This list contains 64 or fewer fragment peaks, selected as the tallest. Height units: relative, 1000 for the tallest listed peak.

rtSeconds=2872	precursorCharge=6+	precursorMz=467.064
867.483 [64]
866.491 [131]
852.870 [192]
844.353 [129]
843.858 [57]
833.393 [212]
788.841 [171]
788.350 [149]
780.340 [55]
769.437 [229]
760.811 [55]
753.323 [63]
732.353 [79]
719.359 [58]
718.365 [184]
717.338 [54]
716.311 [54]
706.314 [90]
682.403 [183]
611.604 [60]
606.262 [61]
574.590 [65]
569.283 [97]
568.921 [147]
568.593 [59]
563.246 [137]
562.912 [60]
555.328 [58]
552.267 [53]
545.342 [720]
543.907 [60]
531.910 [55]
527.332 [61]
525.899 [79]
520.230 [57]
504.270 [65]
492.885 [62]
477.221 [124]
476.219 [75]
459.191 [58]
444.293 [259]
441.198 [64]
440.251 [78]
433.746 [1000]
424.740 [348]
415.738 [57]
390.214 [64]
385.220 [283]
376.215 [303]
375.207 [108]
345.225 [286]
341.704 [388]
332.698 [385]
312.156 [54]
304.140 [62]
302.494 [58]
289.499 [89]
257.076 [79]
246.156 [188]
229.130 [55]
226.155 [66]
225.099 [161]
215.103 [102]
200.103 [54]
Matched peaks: 246.16 is y2 | 345.23 is y3 | 444.29 is y4 | 545.34 is y5 | 682.40 is y6 | 341.70 is y6^2+ | 769.44 is y7 | 385.22 is y7^2+ | 866.49 is y8 | 433.75 is y8^2+ | 289.50 is y8^3+ | 226.16 is b2 | 440.25 is b4 | 732.35 is b6 | 760.81 is b10^2+ | 852.87 is b12^2+ | 568.92 is b12^3+ | 611.60 is b13^3+ | 229.13 is y2-NH3 | 527.33 is y5-H2O | 332.70 is y6-H2O^2+ | 376.22 is y7-H2O^2+ | 424.74 is y8-H2O^2+ | 552.27 is b5-NH3 | 843.86 is b12-H2O^2+ | 844.35 is b12-NH3^2+ | 200.10 is int. AQ | 215.10 is int. VD | 225.10 is int. SH | 312.16 is int. PVD | 441.20 is int. PVDE
Likeliest peptide: KPVDEYKDC(gsh)HLAQVPSHTVVAR
Confidence: strong
Formula: C119H189N35O39S2 | Monoisotopic mass: 2796.3323 Da | Bond coverage: 13 of 21 | Source protein: Serotransferrin (TF, P02787) | Residues: 252-273 | Observed mass: 2796.340 Da | Residues whose order the peaks leave open: K1-P2, V3-D4, E5-Y6, K7-H10, L11-A12, A21-R22

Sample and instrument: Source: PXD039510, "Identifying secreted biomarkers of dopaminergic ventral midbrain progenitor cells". Species: Homo sapiens. Sample conditions: method: label-free LC-MS/MS, Q Exactive HF-X. Protease used: trypsin. The method of fragmentation was HCD.